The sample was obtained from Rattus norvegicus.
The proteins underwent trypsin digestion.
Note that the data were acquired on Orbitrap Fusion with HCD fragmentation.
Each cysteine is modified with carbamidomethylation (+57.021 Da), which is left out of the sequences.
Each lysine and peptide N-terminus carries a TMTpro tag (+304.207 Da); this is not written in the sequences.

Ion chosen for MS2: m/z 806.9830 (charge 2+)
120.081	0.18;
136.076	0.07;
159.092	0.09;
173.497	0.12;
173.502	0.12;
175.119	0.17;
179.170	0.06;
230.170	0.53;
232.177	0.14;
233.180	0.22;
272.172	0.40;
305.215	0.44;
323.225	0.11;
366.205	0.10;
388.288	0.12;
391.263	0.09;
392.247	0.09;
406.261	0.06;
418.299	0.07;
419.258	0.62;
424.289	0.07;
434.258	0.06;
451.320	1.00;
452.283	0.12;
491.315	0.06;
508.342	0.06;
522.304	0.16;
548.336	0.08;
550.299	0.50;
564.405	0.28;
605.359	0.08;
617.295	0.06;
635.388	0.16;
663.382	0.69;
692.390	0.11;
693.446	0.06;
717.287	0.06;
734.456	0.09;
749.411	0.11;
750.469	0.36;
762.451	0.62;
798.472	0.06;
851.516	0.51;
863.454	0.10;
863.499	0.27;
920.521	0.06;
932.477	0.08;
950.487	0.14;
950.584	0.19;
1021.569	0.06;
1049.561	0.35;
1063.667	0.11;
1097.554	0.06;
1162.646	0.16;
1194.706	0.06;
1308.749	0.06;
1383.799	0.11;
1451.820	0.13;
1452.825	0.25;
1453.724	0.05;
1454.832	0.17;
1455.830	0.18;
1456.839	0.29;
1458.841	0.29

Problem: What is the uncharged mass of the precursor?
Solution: 1611.951 Da, calculated as (m/z − 1.00728) × 2.

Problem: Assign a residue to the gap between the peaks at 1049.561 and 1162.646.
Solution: It works out to 113.085, which fits leucine or isoleucine (L/I) (residue mass 113.084).

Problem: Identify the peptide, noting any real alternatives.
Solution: NMLVTGEIK
Est. probability: 99%

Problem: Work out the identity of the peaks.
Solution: 305.215 -> tag ion | 391.263 -> a1 | 419.258 -> b1 | 451.320 -> y1 | 522.304 -> a2 | 550.299 -> b2 | 564.405 -> y2 | 635.388 -> a3 | 663.382 -> b3 | 693.446 -> y3 | 734.456 -> a4 | 750.469 -> y4 | 762.451 -> b4 | 798.472 -> precursor-NH3++ | 851.516 -> y5 | 863.499 -> b5 | 920.521 -> b6 | 950.584 -> y6 | 1021.569 -> a7 | 1049.561 -> b7 | 1063.667 -> y7 | 1162.646 -> b8 | 1194.706 -> y8

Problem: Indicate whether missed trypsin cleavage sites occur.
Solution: None.

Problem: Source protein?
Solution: Interleukin-1 receptor accessory protein-like 1 (Il1rapl1, P59824), residues 498 to 506.